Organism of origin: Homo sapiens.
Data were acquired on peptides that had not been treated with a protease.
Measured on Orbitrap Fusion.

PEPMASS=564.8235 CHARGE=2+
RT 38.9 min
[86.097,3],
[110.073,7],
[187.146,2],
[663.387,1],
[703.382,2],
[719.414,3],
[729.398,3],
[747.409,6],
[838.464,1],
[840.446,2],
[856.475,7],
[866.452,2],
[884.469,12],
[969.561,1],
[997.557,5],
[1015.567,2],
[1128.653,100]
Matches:
* TLSRSTTHLI [probable, 90%]
Molecular formula: C48H85N15O16
Precursor error: +2.3 ppm
Explained intensity: 25%
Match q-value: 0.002
Species: Homo sapiens
Precursor neutral mass: 1127.632 Da
Order not fixed by the main ion series: T1-T7
Interpreted peaks:
m/z 86.10: imm L/I
m/z 110.07: imm H
m/z 187.15: a2
m/z 729.40: b7-18
m/z 747.41: b7
m/z 866.45: b8-18
m/z 884.47: b8
m/z 997.56: b9